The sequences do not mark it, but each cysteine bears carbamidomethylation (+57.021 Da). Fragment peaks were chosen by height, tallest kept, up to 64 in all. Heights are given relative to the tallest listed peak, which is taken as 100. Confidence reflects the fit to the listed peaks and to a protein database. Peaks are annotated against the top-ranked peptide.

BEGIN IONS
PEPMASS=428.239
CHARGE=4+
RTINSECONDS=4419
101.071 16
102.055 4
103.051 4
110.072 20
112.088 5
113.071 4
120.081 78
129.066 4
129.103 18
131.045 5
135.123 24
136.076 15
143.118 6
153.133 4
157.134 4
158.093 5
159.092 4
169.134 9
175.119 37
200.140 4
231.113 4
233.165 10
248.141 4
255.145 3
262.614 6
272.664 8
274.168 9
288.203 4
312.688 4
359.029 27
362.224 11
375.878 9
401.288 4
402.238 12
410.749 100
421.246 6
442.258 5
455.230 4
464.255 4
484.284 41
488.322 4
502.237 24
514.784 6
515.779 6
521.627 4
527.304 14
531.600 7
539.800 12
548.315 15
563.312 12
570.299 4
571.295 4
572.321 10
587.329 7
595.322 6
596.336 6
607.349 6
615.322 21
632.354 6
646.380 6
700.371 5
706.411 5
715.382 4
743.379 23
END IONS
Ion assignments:
- 410.749: y7++
- 120.081: Imm-F
- 484.284: y8++
- 175.119: y1+
- 502.237: b5+
- 743.379: b7+
- 615.322: b6+
- 110.072: Imm-H
- 101.071: Imm-Q
- 548.315: y9++
- 527.304: y14+++
- 402.238: y7-NH3++
- 539.800: y9-NH3++
- 362.224: y6++
- 274.168: y7+++
- 587.329: a6+
- 596.336: y10-NH3++
- 607.349: y5-NH3+
- 646.380: internal PVGRVH
- 158.093: y1-NH3+
- 706.411: y6-NH3+
- 112.088: Imm-R-NH3
- 131.045: b1+
- 715.382: a7+
- 103.051: a1+
- 129.066: internal AG
- 312.688: y5++
Proposed sequence: [Carbamyl]-SSRAGLQFPVGRVHR
Chance of being right: 99%
Modified residues: carbamylation on the N-terminus
Formula: C73H120N28O20
Calculated mass: 1708.9234 Da
Intensity explained: 65%
Bonds covered: 8 of 14
Measured neutral mass: 1708.927 Da

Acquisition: The sample is from Homo sapiens. Proteolysis was carried out with trypsin. Ions fragmented via HCD.